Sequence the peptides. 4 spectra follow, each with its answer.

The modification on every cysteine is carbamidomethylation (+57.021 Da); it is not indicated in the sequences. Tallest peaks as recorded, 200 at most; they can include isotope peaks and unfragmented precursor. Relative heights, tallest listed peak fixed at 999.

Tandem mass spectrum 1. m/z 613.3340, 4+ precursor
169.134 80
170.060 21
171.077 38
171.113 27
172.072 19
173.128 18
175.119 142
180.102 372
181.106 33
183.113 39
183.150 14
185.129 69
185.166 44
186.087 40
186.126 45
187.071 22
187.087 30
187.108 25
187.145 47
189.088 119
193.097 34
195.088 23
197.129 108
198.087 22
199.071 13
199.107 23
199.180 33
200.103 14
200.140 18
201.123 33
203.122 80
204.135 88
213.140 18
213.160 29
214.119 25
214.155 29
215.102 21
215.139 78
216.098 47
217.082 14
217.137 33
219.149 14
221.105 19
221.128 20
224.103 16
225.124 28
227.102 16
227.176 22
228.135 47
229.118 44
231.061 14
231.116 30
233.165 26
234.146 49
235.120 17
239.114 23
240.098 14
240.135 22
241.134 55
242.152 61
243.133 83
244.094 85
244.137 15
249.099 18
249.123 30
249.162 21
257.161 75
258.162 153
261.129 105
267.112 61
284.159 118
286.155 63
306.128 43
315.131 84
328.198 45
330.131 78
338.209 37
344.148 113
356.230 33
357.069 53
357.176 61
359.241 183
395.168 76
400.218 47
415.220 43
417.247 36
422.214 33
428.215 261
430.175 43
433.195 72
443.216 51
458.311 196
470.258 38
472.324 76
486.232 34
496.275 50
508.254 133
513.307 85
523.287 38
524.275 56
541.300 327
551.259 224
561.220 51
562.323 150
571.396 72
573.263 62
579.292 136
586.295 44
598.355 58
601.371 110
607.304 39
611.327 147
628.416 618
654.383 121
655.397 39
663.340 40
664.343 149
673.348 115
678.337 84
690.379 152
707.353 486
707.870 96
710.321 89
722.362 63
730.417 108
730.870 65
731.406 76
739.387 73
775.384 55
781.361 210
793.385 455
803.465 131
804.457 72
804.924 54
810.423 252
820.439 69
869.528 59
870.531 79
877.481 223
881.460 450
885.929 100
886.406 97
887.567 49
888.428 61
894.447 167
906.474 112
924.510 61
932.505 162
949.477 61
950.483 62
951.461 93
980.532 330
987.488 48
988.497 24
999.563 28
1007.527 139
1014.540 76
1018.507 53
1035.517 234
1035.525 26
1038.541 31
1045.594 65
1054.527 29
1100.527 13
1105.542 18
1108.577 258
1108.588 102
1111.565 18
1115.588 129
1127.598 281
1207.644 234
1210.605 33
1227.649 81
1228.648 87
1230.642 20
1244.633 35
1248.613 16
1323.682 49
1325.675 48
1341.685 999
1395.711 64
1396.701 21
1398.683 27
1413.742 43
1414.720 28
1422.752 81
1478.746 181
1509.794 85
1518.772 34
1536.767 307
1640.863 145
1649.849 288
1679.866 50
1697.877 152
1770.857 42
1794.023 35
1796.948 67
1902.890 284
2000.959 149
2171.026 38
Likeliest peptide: IADQLIVGGGIANTFVAAQGHNVGK (prob. 0.99)
PTMs: none; From protein: Phosphoglycerate kinase (pgk, A0A6S5JWX2); Order not shown by the fragments: I1-A2, D3-Q4, I11-N13, G20-H21, N22-V23, G24-K25
Peak assignments:
- int GGG, 172.07
- b2, 185.13
- y2-NH3, 187.11
- y2, 204.14
- int VGG, 214.12
- int GGI, 228.14
- int GIA, 242.15
- int ADQ, 315.13
- int DQL, 357.18
- y4-NH3, 400.22
- y4, 417.25
- b4, 428.22
- a5, 513.31
- b5-H2O, 523.29
- b5-NH3, 524.28
- b5, 541.30
- y6, 611.33
- b6, 654.38
- y13-NH3^2+, 663.34
- y7-NH3, 722.36
- y7, 739.39
- y8, 810.42
- y9, 881.46
- b10, 924.51
- y10, 980.53
- b23-NH3^2+, 1115.59
- y11, 1127.60
- y12, 1228.65
- y13-NH3, 1325.68
- y14-H2O, 1395.71
- y15-NH3, 1509.79
- y17, 1640.86
- y18-H2O, 1679.87
- y18, 1697.88
- y19, 1796.95

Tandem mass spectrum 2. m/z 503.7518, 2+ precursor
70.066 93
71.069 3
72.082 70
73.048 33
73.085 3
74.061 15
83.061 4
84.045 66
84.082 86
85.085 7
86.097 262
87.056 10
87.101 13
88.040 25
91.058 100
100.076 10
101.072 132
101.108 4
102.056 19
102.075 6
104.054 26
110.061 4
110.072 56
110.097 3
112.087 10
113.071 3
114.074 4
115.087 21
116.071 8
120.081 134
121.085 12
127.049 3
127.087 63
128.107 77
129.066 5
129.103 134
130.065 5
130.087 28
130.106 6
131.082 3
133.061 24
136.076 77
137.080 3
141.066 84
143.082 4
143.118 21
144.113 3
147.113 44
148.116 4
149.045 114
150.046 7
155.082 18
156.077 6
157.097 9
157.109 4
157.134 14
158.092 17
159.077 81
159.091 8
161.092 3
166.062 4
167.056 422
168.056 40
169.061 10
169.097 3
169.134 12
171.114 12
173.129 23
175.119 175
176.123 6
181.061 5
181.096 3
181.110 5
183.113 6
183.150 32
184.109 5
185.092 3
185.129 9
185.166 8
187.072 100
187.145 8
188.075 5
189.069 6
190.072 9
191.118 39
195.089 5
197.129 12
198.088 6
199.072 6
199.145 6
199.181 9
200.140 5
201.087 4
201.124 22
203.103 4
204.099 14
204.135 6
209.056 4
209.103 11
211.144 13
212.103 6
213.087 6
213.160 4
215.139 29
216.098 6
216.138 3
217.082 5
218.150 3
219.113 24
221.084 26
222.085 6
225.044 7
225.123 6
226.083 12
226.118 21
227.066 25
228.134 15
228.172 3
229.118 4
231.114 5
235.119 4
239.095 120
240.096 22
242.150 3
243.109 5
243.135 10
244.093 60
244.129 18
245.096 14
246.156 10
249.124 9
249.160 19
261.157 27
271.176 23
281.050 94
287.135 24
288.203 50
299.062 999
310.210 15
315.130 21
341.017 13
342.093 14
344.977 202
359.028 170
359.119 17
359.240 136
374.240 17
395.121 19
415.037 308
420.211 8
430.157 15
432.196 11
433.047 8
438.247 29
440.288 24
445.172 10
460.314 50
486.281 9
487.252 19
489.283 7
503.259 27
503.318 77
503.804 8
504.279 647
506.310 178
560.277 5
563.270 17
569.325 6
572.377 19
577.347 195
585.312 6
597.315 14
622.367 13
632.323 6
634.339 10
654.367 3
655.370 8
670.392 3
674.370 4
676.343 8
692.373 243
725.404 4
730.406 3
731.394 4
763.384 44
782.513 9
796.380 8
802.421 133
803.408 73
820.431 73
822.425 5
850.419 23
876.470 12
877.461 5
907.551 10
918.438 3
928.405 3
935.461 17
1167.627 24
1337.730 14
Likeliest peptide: ADQDAFALR (prob. 0.99)
PTMs: none; Order not shown by the fragments: none
Peak assignments:
- Q-NH3 immonium, 84.05
- L/I immonium, 86.10
- L/I immonium isotope, 87.10
- D immonium, 88.04
- Q immonium, 101.07
- Q immonium isotope, 102.08
- R-NH3 immonium, 112.09
- F immonium, 120.08
- F immonium isotope, 121.09
- y1-H2O, 157.11
- y1-NH3, 158.09
- a2, 159.08
- y1, 175.12
- y1 isotope, 176.12
- b2, 187.07
- b2 isotope, 188.08
- y2-NH3, 271.18
- a3, 287.14
- y2, 288.20
- b3, 315.13
- int DQD, 359.12
- y3, 359.24
- b4, 430.16
- y4-NH3, 489.28
- y4, 506.31
- y5, 577.35
- y6, 692.37
- y7-H2O, 802.42
- y7-NH3, 803.41
- y7, 820.43
- y8-NH3, 918.44
- y8, 935.46

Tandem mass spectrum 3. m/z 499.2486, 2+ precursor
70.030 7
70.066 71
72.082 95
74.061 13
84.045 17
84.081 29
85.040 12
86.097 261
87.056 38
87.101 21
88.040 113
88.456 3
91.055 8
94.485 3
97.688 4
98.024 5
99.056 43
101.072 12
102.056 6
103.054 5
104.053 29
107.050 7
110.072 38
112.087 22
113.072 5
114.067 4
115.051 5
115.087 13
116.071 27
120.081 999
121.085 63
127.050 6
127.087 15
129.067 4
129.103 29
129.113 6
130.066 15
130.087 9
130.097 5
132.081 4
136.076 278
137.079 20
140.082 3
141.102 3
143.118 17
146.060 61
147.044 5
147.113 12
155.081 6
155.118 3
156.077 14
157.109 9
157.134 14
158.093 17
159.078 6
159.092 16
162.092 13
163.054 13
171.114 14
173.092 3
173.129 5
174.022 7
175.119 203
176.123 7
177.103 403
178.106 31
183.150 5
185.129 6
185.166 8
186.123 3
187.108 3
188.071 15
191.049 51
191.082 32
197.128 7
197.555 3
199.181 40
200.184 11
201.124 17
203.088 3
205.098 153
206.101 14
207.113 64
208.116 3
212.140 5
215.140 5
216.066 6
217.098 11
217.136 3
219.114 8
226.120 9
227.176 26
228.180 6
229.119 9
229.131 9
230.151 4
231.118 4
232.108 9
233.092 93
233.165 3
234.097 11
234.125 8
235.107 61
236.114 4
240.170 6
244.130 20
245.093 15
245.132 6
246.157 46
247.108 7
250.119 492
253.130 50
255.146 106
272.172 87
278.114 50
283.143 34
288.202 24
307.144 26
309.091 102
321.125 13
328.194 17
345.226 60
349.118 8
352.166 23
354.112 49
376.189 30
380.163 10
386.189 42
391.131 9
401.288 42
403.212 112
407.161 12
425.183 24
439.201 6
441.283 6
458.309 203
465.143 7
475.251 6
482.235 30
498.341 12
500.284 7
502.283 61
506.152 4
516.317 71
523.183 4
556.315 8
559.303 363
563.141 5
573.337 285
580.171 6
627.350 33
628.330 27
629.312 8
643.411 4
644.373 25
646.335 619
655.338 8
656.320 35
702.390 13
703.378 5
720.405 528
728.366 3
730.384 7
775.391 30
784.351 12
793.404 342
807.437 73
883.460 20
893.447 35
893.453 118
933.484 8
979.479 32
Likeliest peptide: GFFSGVMPR (prob. 0.99)
PTMs: none; From protein: 1,4-alpha-glucan branching enzyme GlgB (glgB, A0A144KHJ5); Order not shown by the fragments: G1-F2
Peak assignments:
- P immonium, 70.07
- V immonium, 72.08
- M immonium, 104.05
- R-NH3 immonium, 112.09
- F immonium, 120.08
- F immonium isotope, 121.09
- R immonium, 129.11
- y1-H2O, 157.11
- y1-NH3, 158.09
- y1, 175.12
- y1 isotope, 176.12
- a2, 177.10
- a2 isotope, 178.11
- b2, 205.10
- b2 isotope, 206.10
- int FS-CO, 207.11
- int FS-CO isotope, 208.12
- int FS-H2O, 217.10
- int SGV-H2O, 226.12
- int VM, 231.12
- int FS, 235.11
- int SGV, 244.13
- int SGV isotope, 245.13
- y2-NH3, 255.15
- y2, 272.17
- b3, 352.17
- y3-NH3, 386.19
- y3, 403.21
- b4, 439.20
- y4, 502.28
- y5, 559.30
- y6-H2O, 628.33
- y6-NH3, 629.31
- y6, 646.34
- y7-H2O, 775.39
- y7, 793.40

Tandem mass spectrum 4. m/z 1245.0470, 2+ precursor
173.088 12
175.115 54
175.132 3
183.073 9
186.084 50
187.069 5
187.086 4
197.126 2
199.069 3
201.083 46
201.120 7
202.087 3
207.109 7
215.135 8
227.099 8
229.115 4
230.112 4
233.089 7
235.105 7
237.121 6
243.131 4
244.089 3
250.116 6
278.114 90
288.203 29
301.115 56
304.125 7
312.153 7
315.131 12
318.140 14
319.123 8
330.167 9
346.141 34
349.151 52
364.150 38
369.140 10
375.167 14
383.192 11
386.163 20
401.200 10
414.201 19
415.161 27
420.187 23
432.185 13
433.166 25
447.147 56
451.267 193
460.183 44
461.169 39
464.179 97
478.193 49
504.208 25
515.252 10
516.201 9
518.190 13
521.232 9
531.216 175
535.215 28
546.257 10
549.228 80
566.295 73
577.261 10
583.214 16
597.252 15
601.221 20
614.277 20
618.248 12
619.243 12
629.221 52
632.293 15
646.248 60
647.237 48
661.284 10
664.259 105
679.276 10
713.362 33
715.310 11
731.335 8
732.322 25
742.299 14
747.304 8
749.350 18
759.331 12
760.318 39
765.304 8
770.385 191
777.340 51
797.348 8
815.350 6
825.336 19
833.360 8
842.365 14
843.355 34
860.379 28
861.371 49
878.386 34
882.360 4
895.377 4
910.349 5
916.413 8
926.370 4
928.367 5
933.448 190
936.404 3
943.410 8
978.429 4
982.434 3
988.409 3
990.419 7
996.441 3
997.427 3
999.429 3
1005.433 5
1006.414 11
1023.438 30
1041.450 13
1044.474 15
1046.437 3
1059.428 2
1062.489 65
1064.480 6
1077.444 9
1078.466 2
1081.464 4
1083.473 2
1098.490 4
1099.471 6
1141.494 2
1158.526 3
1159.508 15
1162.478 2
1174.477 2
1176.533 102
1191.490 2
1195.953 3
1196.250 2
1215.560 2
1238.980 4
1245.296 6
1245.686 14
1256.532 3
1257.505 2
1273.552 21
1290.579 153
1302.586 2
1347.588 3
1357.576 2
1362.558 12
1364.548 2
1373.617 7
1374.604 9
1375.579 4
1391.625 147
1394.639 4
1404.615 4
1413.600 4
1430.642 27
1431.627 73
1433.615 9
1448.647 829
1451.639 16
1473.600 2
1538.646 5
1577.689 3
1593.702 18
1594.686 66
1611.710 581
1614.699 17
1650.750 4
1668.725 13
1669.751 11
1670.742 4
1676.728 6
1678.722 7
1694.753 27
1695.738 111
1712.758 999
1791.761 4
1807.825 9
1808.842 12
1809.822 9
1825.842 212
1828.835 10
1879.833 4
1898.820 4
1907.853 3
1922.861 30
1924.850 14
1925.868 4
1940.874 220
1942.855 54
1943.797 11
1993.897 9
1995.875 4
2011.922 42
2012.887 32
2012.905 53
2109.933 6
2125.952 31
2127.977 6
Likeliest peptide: EAYNADITYGTNNEYGFDYLR (prob. 0.99)
PTMs: none; From protein: Protein translocase subunit SecA (secA, A0A6S5JML9); Order not shown by the fragments: E1-Y3, L20-R21
Peak assignments:
- int YN, 278.11
- y2, 288.20
- int NAD, 301.12
- int DIT, 330.17
- b3-H2O, 346.14
- int AYN, 349.15
- b3, 364.15
- int NADI, 414.20
- int AYNA, 420.19
- y3, 451.27
- b4-H2O, 460.18
- b4-NH3, 461.17
- int YNAD, 464.18
- b4, 478.19
- b5-H2O, 531.22
- b5, 549.23
- y4, 566.30
- b6-H2O, 646.25
- b6-NH3, 647.24
- b6, 664.26
- y5, 713.36
- a7, 749.35
- b7-H2O, 759.33
- b7-NH3, 760.32
- y6, 770.39
- b7, 777.34
- y13-H2O^2+, 797.35
- b8-H2O, 860.38
- b8-NH3, 861.37
- b8, 878.39
- y7-NH3, 916.41
- y7, 933.45
- b9-H2O, 1023.44
- b9, 1041.45
- y8-H2O, 1044.47
- y8, 1062.49
- y9-H2O, 1158.53
- y9-NH3, 1159.51
- y9, 1176.53
- y10-NH3, 1273.55
- y10, 1290.58
- y11-H2O, 1373.62
- y11-NH3, 1374.60
- y11, 1391.63
- y12-H2O, 1430.64
- y12-NH3, 1431.63
- y12, 1448.65
- b14-H2O, 1538.65
- y13-H2O, 1593.70
- y13-NH3, 1594.69
- y13, 1611.71
- y14-H2O, 1694.75
- y14-NH3, 1695.74
- y14, 1712.76
- y15-H2O, 1807.83
- y15-H2O isotope, 1808.84
- y15, 1825.84
- y16-H2O, 1922.86
- y16, 1940.87
- y17-H2O, 1993.90
- y17, 2011.92
- y18, 2125.95

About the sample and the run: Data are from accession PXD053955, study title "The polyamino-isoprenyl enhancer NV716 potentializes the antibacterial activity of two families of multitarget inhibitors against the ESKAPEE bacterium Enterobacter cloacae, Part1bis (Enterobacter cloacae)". The sample was obtained from Enterobacter cloacae. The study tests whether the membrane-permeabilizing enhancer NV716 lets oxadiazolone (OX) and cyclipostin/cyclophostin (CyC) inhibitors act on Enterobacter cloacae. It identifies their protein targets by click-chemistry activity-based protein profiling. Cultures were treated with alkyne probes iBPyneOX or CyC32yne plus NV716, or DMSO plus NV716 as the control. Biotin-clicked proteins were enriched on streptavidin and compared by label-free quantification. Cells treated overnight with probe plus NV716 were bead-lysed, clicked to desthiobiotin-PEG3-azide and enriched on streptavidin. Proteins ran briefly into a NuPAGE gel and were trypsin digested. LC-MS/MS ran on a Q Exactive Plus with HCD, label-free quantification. Digestion was done with trypsin. The spectra were recorded on Q Exactive Plus. Where isotope peaks gave a fragment's charge, it was converted to its singly charged m/z.